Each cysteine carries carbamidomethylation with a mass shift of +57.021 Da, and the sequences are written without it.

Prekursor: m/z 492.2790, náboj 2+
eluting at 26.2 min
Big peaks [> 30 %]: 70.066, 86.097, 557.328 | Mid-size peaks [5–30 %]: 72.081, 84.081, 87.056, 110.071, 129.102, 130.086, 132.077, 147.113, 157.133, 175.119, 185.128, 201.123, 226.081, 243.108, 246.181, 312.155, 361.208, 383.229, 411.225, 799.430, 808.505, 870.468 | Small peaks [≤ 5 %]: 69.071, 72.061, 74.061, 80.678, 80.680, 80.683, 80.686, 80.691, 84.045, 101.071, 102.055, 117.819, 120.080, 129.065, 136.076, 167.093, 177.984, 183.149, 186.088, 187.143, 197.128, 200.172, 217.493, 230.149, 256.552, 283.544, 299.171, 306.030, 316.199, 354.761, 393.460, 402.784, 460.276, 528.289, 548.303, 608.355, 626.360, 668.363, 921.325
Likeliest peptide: IANQPVDVK
Chance of being right: 0.99
Modifications: none
Elemental formula: C43H74N12O14
Mass error: -1.3 ppm
Organism: Schistosoma mansoni
Precursor neutral mass: 982.543 Da
Residues the ladder does not order: none
Peak labels: 147.113 y1+; 246.181 y2+; 361.208 y3+; 460.276 y4+; 557.328 y5+; 799.430 y7+; 870.468 y8+; 185.128 b2+; 299.171 b3+; 129.102 y1-H2O+; 130.086 y1-NH3+; 668.363 y6-NH3+; 157.133 a2+; 186.088 internal AN; 197.128 internal PV; 243.108 internal NQ; 312.155 internal PVD; 411.225 internal PVDV; 70.066 imm. P; 72.081 imm. V; 84.045 imm. Q-NH3; 84.081 imm. K-NH3; 86.097 imm. L/I; 87.056 imm. N; 101.071 imm. Q

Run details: The sample is from Schistosoma mansoni. The sample: material: esophageal fragment of adult worm; time: adult, 45 days after mouse infection. Protease: trypsin. Measured on Q Exactive HF.